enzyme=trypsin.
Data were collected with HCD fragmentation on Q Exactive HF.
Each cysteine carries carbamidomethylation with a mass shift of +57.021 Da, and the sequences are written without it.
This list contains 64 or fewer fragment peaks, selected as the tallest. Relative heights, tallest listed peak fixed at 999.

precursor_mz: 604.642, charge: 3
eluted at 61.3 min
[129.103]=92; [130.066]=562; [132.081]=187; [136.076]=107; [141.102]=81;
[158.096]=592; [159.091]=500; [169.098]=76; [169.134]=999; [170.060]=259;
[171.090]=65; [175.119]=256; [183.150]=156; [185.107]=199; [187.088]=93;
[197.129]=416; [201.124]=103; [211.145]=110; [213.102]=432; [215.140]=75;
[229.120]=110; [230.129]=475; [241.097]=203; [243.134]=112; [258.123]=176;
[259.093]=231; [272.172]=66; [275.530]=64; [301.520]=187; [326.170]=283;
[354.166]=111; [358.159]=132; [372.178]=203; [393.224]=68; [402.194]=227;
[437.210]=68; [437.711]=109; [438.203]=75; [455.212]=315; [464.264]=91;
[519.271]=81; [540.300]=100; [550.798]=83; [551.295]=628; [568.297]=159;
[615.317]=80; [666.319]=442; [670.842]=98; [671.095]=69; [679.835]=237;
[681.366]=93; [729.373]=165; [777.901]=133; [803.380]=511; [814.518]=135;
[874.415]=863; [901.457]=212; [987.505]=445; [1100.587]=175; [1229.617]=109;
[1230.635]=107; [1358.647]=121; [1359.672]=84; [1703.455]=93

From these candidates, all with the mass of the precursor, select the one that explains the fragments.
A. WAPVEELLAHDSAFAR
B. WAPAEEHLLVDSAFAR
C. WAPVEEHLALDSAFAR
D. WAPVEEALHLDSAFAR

A = WAPVEELLAHDSAFAR. The counts of b and y ions that match are 18 for A, 8 for B, 14 for C and 14 for D.

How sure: 0.99
Fragment annotation: y1 175.119; y3 393.224; y4 464.264; y5 551.295; y6 666.319; y7 803.380; y7(2+) 402.194; y8 874.415; y8(2+) 437.711; y9 987.505; y10 1100.587; y10(2+) 550.798; y11 1229.617; y11(2+) 615.317; y12(2+) 679.835; y13(2+) 729.373; y14(2+) 777.901; b2 258.123; y12-H2O(2+) 670.842; a2 230.129; int AP-CO 141.102; int AP 169.098; int PV-CO 169.134; int PV 197.129; int VE-CO 201.124; int EL-CO 215.140; int VE 229.120; int EL 243.134; int EE 259.093; int PVE 326.170; int EEL-H2O 354.166; int VEE 358.159; int EEL 372.178; int PVEE 455.212; int PVEEL 568.297; imm. W 159.091